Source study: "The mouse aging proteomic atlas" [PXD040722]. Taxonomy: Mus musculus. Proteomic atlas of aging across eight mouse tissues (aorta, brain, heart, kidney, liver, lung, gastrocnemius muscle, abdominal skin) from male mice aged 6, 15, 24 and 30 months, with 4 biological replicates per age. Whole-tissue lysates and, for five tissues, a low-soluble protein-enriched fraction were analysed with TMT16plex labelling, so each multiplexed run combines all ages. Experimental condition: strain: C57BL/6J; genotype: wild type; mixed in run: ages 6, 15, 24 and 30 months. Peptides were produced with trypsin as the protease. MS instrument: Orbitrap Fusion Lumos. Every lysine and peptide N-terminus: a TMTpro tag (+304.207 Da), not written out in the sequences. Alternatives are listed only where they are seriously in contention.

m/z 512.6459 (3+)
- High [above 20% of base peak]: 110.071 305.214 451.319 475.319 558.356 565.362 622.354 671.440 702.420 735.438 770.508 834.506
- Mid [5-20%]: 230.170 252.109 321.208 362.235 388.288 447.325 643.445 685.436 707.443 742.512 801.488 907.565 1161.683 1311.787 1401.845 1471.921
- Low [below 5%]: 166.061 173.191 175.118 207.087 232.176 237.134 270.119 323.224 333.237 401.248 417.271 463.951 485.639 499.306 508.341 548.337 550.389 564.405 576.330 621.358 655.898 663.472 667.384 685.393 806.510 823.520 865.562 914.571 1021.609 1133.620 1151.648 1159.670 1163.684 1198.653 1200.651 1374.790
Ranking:
1. GLM[+15.9949]LVHNK (prob. 0.99)
Modifications: oxidation on M3; Formula: C56[13C]14H120N14[15N]4O17S; Theoretical neutral mass: 1534.9151 Da; Error: +0.5 ppm; Intensity explained: 78%; Cleavages seen: 7 of 7; From protein: Glucosamine-6-phosphate deaminase 1 (Gnpda1, O88958); Residues: 257-264; Species: Mus musculus; Precursor neutral mass: 1534.916 Da; Order not fixed by the main ion series: none
Fragment annotation: 451.319 y1, 565.362 y2, 702.420 y3, 801.488 y4, 401.248 y4 2+, 914.571 y5, 362.235 b1, 475.319 b2, 622.354 b3, 735.438 b4, 834.506 b5, 548.337 y2-NH3, 685.393 y3-NH3, 558.356 b3-CH4SO, 671.440 b4-CH4SO, 770.508 b5-CH4SO, 907.565 b6-CH4SO, 1021.609 b7-CH4SO, 447.325 a2, 707.443 a4, 806.510 a5, 237.134 internal VH, 252.109 internal HN, 110.071 imm H, 305.214 whole tag